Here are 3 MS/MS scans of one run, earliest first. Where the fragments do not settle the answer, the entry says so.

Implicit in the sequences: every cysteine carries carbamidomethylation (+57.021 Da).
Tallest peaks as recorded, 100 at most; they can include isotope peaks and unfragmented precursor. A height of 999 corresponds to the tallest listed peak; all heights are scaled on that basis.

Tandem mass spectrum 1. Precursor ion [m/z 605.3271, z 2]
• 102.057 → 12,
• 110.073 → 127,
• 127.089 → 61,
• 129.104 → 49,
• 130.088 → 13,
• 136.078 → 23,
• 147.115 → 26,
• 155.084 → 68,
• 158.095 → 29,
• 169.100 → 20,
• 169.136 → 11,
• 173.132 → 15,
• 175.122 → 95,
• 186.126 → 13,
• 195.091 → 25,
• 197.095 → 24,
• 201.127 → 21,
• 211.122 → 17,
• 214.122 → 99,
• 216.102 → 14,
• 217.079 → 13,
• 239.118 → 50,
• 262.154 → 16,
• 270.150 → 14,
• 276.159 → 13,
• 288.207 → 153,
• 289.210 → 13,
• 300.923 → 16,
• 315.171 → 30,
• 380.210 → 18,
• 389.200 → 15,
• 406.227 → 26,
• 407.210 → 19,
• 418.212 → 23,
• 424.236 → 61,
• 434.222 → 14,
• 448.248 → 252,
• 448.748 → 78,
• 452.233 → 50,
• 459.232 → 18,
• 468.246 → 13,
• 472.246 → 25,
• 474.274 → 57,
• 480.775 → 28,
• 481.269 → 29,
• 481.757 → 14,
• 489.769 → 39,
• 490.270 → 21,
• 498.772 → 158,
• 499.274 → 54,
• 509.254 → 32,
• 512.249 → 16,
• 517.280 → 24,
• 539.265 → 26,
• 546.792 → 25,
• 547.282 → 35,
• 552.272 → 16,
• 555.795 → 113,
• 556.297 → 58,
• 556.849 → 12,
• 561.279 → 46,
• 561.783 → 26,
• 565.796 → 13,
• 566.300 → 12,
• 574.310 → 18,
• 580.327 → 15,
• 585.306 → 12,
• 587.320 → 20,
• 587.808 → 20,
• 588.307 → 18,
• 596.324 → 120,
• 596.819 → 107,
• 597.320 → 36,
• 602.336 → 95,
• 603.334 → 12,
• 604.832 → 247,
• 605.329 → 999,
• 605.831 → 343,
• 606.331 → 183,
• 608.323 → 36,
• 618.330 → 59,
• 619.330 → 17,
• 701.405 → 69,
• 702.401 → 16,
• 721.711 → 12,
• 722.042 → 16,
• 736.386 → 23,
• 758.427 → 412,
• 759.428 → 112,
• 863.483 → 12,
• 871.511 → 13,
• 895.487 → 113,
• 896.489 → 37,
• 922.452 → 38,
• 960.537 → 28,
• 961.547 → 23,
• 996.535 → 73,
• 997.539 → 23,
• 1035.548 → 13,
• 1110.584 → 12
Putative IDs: {"VNTHGVQGELR": "secure, 99%"}
Modified residues: none | Molecular formula: C50H84N18O17 | Monoisotopic mass: 1208.6262 Da | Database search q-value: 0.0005 | Observed mass: 1208.640 Da
Ions assigned: imm E = 102.06 | imm H = 110.07 | y1-17 = 158.10 | y1 = 175.12 | a2 = 186.13 | int. HG = 195.09 | b2-17 = 197.10 | int. TH-28 = 211.12 | b2 = 214.12 | int. NT = 216.10 | int. TH = 239.12 | y2 = 288.21 | y2 isotope = 289.21 | b3 = 315.17 | a4 = 424.24 | b4-18 = 434.22 | y8(2+) = 448.25 | y8(2+) isotope = 448.75 | b4 = 452.23 | y4 = 474.27 | y9-18(2+) = 489.77 | y9-18(2+) isotope = 490.27 | y9(2+) = 498.77 | y9(2+) isotope = 499.27 | b5 = 509.25 | y10-18(2+) = 546.79 | y10-17(2+) = 547.28 | y10(2+) = 555.80 | y10(2+) isotope = 556.30 | a6 = 580.33 | y5-17 = 585.31 | precursor-18(2+) = 596.32 | precursor-17(2+) = 596.82 | precursor-17(2+) isotope = 597.32 | y5 = 602.34 | y5 isotope = 603.33 | precursor(2+) = 605.33 | precursor(2+) isotope = 605.83 | precursor(2+) 2nd isotope = 606.33 | b6 = 608.32 | y6 = 701.41 | b7 = 736.39 | y7 = 758.43 | y7 isotope = 759.43 | y8 = 895.49 | y8 isotope = 896.49 | b9 = 922.45 | y9 = 996.54 | y9 isotope = 997.54 | y10 = 1110.58

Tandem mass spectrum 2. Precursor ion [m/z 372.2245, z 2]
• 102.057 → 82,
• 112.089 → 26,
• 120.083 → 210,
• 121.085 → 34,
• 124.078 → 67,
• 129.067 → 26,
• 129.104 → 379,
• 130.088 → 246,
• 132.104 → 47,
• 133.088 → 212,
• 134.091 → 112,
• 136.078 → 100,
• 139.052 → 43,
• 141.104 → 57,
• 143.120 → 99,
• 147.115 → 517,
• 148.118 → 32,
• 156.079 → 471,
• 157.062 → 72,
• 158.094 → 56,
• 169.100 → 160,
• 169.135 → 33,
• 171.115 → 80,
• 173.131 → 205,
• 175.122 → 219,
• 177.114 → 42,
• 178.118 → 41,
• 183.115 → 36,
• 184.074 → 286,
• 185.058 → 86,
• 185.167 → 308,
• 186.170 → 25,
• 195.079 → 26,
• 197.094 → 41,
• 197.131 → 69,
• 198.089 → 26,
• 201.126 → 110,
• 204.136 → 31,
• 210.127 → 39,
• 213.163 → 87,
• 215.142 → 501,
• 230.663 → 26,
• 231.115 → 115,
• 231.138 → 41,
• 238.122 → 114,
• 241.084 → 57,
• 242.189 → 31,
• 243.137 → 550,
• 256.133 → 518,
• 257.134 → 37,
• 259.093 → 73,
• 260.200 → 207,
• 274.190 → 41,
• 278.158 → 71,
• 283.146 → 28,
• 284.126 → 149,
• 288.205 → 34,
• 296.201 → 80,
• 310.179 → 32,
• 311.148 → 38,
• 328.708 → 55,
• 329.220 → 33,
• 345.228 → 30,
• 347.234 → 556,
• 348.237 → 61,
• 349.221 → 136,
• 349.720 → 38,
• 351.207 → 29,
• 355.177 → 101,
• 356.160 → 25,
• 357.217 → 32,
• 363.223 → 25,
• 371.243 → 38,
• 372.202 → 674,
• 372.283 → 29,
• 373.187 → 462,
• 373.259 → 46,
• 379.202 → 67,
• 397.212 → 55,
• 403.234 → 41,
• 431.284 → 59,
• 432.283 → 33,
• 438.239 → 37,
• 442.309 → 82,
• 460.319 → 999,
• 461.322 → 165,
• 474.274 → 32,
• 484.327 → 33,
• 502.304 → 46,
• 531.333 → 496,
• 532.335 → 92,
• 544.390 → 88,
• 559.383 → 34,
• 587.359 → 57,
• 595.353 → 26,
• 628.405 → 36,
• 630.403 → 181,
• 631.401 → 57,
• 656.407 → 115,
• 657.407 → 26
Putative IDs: {"DS(-h2o)VISIK": "uncertain, 50%", "D(-h2o)SVISIK": "uncertain, 40%"}
The fragments leave the site open.
Observed mass: 742.434 Da
Ions assigned under the best match: y1-18 = 129.10 | y1-17 = 130.09 | y1 = 147.12 | y1 isotope = 148.12 | a2 = 157.06 | b2 = 185.06 | y4(2+) = 230.66 | y2-18 = 242.19 | a3 = 256.13 | a3 isotope = 257.13 | y2 = 260.20 | b3 = 284.13 | y3-18 = 329.22 | y3 = 347.23 | y3 isotope = 348.24 | precursor-18(2+) = 363.22 | b4-18 = 379.20 | b4 = 397.21 | y4-18 = 442.31 | y4 = 460.32 | y4 isotope = 461.32 | y5 = 559.38 | y6 = 628.41

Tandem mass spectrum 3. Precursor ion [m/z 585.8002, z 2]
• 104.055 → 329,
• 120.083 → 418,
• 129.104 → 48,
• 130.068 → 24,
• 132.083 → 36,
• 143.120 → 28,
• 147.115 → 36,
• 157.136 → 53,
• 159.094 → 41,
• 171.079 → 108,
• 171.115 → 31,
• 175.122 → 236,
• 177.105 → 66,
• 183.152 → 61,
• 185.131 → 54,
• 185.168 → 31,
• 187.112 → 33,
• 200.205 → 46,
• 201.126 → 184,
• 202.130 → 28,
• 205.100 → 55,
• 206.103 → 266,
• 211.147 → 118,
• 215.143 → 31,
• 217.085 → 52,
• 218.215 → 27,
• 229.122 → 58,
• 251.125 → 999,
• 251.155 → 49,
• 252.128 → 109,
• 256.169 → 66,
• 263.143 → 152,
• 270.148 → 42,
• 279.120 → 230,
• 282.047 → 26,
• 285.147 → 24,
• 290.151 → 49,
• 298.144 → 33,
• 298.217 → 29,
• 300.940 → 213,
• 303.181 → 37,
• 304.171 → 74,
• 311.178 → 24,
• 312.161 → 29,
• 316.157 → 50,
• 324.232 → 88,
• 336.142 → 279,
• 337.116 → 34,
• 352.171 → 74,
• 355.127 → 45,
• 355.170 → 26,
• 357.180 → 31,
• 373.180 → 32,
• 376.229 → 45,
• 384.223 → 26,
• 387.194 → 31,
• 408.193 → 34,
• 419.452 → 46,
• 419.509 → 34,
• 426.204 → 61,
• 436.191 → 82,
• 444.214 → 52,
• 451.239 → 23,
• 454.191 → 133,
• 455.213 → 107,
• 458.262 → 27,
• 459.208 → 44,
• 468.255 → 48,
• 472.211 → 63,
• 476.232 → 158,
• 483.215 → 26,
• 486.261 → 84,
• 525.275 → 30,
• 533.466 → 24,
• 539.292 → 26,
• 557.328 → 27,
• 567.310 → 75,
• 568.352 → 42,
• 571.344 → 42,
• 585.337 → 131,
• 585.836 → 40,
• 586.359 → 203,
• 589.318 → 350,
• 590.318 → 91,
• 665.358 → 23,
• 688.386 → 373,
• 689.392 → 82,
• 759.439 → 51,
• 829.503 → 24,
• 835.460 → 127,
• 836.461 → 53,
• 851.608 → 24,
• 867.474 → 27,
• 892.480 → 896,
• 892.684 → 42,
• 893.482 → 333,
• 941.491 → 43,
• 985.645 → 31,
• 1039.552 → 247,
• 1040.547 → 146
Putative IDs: {"MFGFVIWDR": "secure, 99%"}
Modified residues: none | Molecular formula: C57H79N13O12S | Monoisotopic mass: 1169.5692 Da | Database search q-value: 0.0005 | Observed mass: 1169.586 Da
Ions assigned: imm M = 104.06 | imm F = 120.08 | imm W = 159.09 | y1 = 175.12 | int. FG-28 = 177.11 | int. FG = 205.10 | a2 = 251.13 | a2 isotope = 252.13 | b2 = 279.12 | y2 = 290.15 | int. GFV = 304.17 | b3 = 336.14 | int. FGF = 352.17 | int. FGFV = 451.24 | y3-17 = 459.21 | y3 = 476.23 | b4 = 483.22 | y4 = 589.32 | y4 isotope = 590.32 | y5 = 688.39 | y5 isotope = 689.39 | y6 = 835.46 | y6 isotope = 836.46 | y7 = 892.48 | y7 isotope = 893.48 | y8 = 1039.55 | y8 isotope = 1040.55

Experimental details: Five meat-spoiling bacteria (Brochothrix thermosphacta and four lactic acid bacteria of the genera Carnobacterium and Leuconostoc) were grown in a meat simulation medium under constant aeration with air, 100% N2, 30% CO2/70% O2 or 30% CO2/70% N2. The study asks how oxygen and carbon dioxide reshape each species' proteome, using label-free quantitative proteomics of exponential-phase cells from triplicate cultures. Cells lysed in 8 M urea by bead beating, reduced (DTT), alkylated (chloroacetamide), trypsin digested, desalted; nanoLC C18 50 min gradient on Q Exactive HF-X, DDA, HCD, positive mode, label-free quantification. The sample: material: bacterial cells; medium: meat simulation medium; time: exponential growth phase. The sample was digested using trypsin. Run on Q Exactive HF-X, fragmented with HCD.